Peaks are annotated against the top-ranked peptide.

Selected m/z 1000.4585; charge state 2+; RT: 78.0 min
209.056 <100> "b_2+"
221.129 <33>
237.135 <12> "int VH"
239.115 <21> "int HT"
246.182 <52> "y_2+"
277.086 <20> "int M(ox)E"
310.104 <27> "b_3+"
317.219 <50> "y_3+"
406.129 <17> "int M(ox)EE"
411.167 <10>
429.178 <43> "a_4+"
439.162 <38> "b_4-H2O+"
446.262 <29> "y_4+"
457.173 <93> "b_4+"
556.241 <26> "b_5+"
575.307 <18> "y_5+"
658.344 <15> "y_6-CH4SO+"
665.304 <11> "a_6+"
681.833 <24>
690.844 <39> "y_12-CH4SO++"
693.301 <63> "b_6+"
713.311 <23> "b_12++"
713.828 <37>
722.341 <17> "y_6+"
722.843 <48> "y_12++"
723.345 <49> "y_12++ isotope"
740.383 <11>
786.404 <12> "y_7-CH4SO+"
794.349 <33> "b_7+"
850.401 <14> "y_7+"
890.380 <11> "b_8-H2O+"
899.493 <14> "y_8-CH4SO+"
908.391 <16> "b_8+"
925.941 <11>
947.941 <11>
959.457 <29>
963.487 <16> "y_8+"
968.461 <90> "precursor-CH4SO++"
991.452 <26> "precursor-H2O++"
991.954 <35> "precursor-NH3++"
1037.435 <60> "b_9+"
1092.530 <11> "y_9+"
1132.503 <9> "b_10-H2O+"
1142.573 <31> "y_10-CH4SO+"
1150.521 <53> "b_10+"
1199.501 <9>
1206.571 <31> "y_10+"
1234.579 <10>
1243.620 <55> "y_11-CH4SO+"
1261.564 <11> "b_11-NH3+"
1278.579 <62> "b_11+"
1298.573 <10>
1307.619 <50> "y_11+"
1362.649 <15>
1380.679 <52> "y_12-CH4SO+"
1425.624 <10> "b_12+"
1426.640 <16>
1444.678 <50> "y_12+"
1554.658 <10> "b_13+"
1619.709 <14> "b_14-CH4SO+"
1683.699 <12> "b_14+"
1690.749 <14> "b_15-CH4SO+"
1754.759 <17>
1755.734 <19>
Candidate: GETFVHTNELQM(ox)EEAVK + a sodium ion in place of a proton (+21.982 Da) (site open)
Match probability: 90%
Alternatives: -
Precursor neutral mass: 1998.902 Da

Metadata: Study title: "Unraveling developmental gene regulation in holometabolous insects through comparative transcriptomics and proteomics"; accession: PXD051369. In terms of species, the sample is from Bombyx mori. Conditions of this sample: material: whole animal; time: pupa, day 3 post-pupation; stage: pupa. Proteins were proteolysed with trypsin. Data were collected with HCD fragmentation on Orbitrap Exploris 480.